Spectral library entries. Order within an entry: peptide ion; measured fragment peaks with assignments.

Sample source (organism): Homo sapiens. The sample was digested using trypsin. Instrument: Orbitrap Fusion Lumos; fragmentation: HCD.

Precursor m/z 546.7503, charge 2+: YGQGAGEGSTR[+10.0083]
129.102	3	?
131.117	3	?
136.075	44	imm Y
137.116	3	?
169.060	3	int GE-H2O
175.118	2	?
178.053	7	?
185.127	4	y1
186.087	6	int GQ
187.071	3	int GE
193.097	5	a2
210.025	2	?
212.103	2	?
221.092	14	b2
238.119	7	?
242.150	3	?
243.109	4	int GQG
269.125	2	?
272.172	5	?
297.046	3	?
297.120	5	?
321.156	4	a3
349.151	12	b3
373.207	3	y3
406.173	4	b4
419.192	3	?
427.704	28	y9-H2O 2+
430.229	31	y4
432.190	8	?
436.709	5	y9 2+
439.188	2	?
447.702	5	?
449.215	3	a5
456.708	7	y10-NH3 2+
458.235	2	?
460.184	4	b5-NH3
477.211	2	b5
503.244	2	?
511.241	4	?
529.247	7	?
530.267	3	?
537.748	12	precursor-H2O 2+
538.244	14	precursor-NH3 2+
559.272	10	y5
587.284	2	?
598.279	3	y6-H2O
615.295	3	?
616.294	58	y6
641.826	2	?
663.319	2	?
687.331	25	y7
690.825	2	?
699.336	11	?
726.336	3	y8-H2O
743.352	7	?
744.353	100	y8
754.855	5	?
763.370	2	?
855.385	9	y9-NH3
872.411	10	y9
894.397	4	?
912.413	8	y10-NH3
928.432	2	?
929.433	33	y10
Reliability: 99%

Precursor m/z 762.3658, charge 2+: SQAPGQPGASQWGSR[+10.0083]
110.071	6	?
129.103	3	?
136.076	3	?
149.909	3	?
172.107	3	?
175.119	3	?
215.140	4	?
216.098	22	b2
223.156	6	?
243.141	3	?
251.150	4	?
255.145	5	?
280.069	4	?
283.141	23	int PGQ
287.136	9	b3
317.052	73	?
329.180	3	y3
351.000	4	?
354.177	6	int QAPG
478.236	5	y9 2+
480.262	3	?
508.255	3	int PGQPGA
515.263	3	y4
533.257	5	y10-H2O 2+
568.243	4	?
569.267	5	b6
574.685	4	?
577.248	7	?
582.216	6	?
591.298	4	?
596.754	4	?
609.306	3	?
610.786	8	y12-NH3 2+
613.315	5	?
619.302	21	y12 2+
633.305	3	?
641.282	7	?
654.822	9	y13 2+
695.303	4	?
727.058	3	?
727.386	7	?
727.712	4	?
728.320	3	?
730.355	7	y6
744.335	7	?
753.338	22	?
754.367	4	?
858.389	6	?
915.385	17	?
937.451	4	y9-H2O
954.466	5	?
955.465	100	y9
974.485	5	?
975.490	7	?
1016.433	22	?
1083.529	5	y10
1140.543	8	y11
1153.503	4	?
1163.585	3	?
1210.513	6	?
1236.585	4	?
1237.599	38	y12
1281.543	3	?
1308.635	8	y13
Reliability: 99%

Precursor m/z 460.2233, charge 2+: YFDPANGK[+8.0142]
110.071	5	?
120.081	23	imm F
127.087	10	?
129.102	21	?
130.087	4	?
136.076	100	imm Y
137.104	5	?
137.117	13	y1-H2O
147.114	8	?
155.082	3	?
155.127	8	y1
167.082	5	?
169.098	3	int PA
173.092	5	?
173.129	6	?
175.119	7	?
185.092	3	?
185.128	8	?
185.165	5	?
195.077	10	?
197.129	4	?
201.088	5	?
201.124	4	?
212.149	4	y2
215.140	4	?
223.108	10	?
226.119	3	?
226.156	7	?
233.042	3	?
244.166	5	?
268.212	5	?
283.145	56	a2
309.165	6	y3-NH3
311.140	4	b2
326.193	16	y3
382.683	4	?
397.230	7	y4
398.170	4	a3
400.743	7	?
411.194	4	?
426.168	3	b3
432.258	3	?
446.273	3	?
468.332	8	?
476.272	6	?
477.258	9	y5-NH3
493.283	4	?
494.283	82	y5
532.314	3	?
557.309	14	?
591.303	4	y6-H2O
592.287	4	y6-NH3
609.310	29	y6
647.343	3	?
676.332	3	?
694.349	5	?
706.337	3	?
718.382	7	?
726.411	5	?
755.370	3	?
756.378	15	y7
765.392	8	?
784.481	5	?
841.444	8	?
Reliability: 99%

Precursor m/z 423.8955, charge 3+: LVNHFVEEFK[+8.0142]
110.071	40	imm H
120.081	92	imm F
129.102	13	?
136.076	25	?
137.104	45	?
137.117	57	y1-H2O
143.118	16	?
155.127	69	y1
157.134	22	?
160.043	9	?
173.129	33	?
175.119	11	?
178.054	26	?
185.128	16	?
185.165	74	a2
201.124	13	?
213.161	11	b2
219.150	13	?
224.115	11	int NH-CO
235.083	36	?
247.109	13	?
252.110	60	int NH
257.141	10	int HF-CO
259.093	10	int EE
284.185	12	y2-H2O
285.136	15	int HF
302.197	100	y2
333.169	12	?
334.154	10	?
339.203	16	?
351.179	32	int VNH
358.163	9	int VEE
382.152	12	?
399.179	26	int NHF
413.230	24	y3-H2O
431.239	13	y3
433.245	11	?
436.269	12	?
441.269	10	?
447.276	11	?
472.244	59	y7 2+
477.235	10	?
481.222	13	?
498.249	25	int VNHF
502.315	9	?
503.235	16	?
505.233	12	int FVEE
512.241	24	?
520.752	13	y8-NH3 2+
529.267	37	y8 2+
540.343	12	?
542.273	16	y4-H2O
560.283	33	y4
570.290	18	y9-NH3 2+
578.801	21	y9 2+
601.383	9	?
627.291	13	?
642.292	16	?
659.352	50	y5
661.398	15	?
756.333	15	?
806.420	89	y6
855.406	11	?
943.478	21	y7
Reliability: 99%